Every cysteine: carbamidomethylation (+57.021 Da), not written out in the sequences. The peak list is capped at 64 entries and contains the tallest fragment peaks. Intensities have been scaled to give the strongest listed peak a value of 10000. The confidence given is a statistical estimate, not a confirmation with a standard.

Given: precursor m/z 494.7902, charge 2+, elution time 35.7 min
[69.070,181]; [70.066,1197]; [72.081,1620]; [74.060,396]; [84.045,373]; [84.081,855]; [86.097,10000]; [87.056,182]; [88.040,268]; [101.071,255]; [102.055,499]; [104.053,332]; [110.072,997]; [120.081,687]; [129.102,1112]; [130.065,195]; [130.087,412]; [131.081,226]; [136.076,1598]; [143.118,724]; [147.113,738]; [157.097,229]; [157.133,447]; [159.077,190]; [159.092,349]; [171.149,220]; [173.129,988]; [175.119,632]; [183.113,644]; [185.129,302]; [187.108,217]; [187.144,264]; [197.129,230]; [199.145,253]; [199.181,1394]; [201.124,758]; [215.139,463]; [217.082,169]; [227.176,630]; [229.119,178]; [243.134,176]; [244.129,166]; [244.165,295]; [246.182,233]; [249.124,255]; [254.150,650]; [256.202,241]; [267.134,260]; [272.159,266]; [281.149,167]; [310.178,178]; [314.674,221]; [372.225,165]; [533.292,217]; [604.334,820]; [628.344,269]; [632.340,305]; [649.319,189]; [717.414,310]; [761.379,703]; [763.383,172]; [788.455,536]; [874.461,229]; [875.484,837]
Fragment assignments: 147.113 is y1 +K; 246.182 is y2 +V; 533.292 is y5 +SAE; 604.334 is y6 +A; 717.414 is y7 +I; 788.455 is y8 +A; 875.484 is y9 +S; 201.124 is b2 +IS; 272.159 is b3 +A; 129.102 is y1-H2O; 130.087 is y1-NH3; 183.113 is b2-H2O; 254.150 is b3-H2O; 173.129 is a2; 244.165 is a3; 131.081 is internal SA-CO; 157.133 is internal AI-CO; 159.077 is internal SA; 185.129 is internal AI; 229.119 is internal EV; 72.081 is immonium V; 84.045 is immonium E-H2O; 84.081 is immonium K-NH3; 86.097 is immonium L/I; 102.055 is immonium E
Peptide call: ISAIASAEVK
How sure: very high
Modified residues: none
Elemental formula: C43H77N11O15
Precursor mass error: +5.8 ppm
Intensity explained: 60%
Taxon: Mus musculus
Specificity: one end was not made by the enzyme
Order not fixed by the main ion series: S6-E8

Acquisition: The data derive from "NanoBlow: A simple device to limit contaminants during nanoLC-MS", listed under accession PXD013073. Sample organism: Mus musculus. Sample conditions: material: brain tryptic digest; dose: 100 ng peptide injected. Proteolytic enzyme: trypsin. Instrument: Q Exactive, HCD.